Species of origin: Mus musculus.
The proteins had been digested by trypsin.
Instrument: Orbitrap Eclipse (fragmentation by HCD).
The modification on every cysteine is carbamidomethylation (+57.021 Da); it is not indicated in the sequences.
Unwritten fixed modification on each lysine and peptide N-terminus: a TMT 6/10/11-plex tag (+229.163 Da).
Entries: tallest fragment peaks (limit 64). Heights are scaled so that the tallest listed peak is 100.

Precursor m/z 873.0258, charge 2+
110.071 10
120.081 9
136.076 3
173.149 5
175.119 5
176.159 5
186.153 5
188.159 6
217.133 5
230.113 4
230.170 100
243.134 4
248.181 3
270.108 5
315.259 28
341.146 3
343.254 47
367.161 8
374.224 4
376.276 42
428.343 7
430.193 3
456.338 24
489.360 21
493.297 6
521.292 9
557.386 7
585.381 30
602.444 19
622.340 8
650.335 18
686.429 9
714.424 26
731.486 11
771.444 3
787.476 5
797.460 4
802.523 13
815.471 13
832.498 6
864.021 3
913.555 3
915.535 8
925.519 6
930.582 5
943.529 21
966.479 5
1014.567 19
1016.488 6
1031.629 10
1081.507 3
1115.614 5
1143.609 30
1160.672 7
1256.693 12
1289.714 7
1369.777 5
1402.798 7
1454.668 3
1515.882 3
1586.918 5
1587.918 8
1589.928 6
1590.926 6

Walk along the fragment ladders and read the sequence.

Given a precursor m/z of 873.0258 and a charge of 2+, the neutral mass equals 1744.037 Da.

For the y series, read from the C-terminus and start from water plus a proton (19.018):
y1 376.276: +357.258 = K(+229.16)
y2 489.360: +113.084 = L/I
y3 602.444: +113.084 = L/I
y4 731.486: +129.042 = E
y5 802.523: +71.037 = A
y6 930.582: +128.059 = Q
y7 1031.629: +101.047 = T
y8 1160.672: +129.043 = E
y9 1289.714: +129.042 = E
y10 1402.798: +113.084 = L/I
Going from the last y ion to the whole peptide (MH+): 342.25 = L/I with the terminal +229.16

b ladder from the N-terminus, baseline proton = 1.007:
b1 343.254: +342.247 = L/I with the terminal +229.16
b2 456.338: +113.084 = L/I
b3 585.381: +129.043 = E
b4 714.424: +129.043 = E
b5 815.471: +101.047 = T
b6 943.529: +128.058 = Q
b7 1014.567: +71.038 = A
b8 1143.609: +129.042 = E
b9 1256.693: +113.084 = L/I
b10 1369.777: +113.084 = L/I
Subtract the last b ion from the whole peptide (MH+, less water): 357.26 = K(+229.16)

Peptide match LLEETQAELLK; calc. mass 1744.039 Da. The ladders do not distinguish L from I.

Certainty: confident
Peaks accounted for: 230.113 (int. TQ); 230.170 (tag ion); 243.134 (int. LE); 315.259 (a1); 343.254 (b1); 376.276 (y1); 428.343 (a2); 430.193 (int. ETQA); 456.338 (b2); 489.360 (y2); 557.386 (a3); 585.381 (b3); 602.444 (y3); 686.429 (a4); 714.424 (b4); 731.486 (y4); 787.476 (a5); 797.460 (b5-18); 802.523 (y5); 815.471 (b5); 864.021 (precursor-18^2); 913.555 (y6-17); 915.535 (a6); 925.519 (b6-18); 930.582 (y6); 943.529 (b6); 1014.567 (b7); 1031.629 (y7); 1115.614 (a8); 1143.609 (b8); 1160.672 (y8); 1256.693 (b9); 1289.714 (y9); 1369.777 (b10); 1402.798 (y10)